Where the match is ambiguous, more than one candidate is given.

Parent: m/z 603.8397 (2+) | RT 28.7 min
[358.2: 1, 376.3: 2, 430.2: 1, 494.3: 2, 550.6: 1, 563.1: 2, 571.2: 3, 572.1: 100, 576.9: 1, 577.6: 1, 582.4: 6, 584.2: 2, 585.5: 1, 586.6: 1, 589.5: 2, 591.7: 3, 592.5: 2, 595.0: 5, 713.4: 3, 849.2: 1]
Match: [+229.1629]-QLLETM[+15.9949]AR
Estimated confidence: high, 90%
PTMs: a TMT 6/10/11-plex tag on the N-terminus and oxidation on M6 | Calculated monoisotopic mass: 1205.6641 Da | Matched intensity: 8% | Cleavages seen: 1 of 7 | Source protein: Oxysterol-binding protein-related protein 1 (OSBPL1A, Q9BXW6) | Residues: 23-30 | Protein's organism: Homo sapiens
Fragment assignments: 595.0 = prec-H2O(2+) | 713.4 = b4 | 376.3 = y3-NH3 | 494.3 = y4

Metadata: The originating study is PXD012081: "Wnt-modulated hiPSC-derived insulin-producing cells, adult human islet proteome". Sampled organism(s): Homo sapiens. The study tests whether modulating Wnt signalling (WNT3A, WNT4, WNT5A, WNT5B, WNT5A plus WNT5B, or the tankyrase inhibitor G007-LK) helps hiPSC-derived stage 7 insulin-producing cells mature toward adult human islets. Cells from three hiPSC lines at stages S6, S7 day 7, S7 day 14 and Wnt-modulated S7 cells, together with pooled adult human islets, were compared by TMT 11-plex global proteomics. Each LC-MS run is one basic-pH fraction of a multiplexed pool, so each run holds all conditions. Digested with trypsin. Spectra were recorded on Orbitrap Fusion using CID fragmentation. Expect fragment mass errors of up to 0.5 m/z.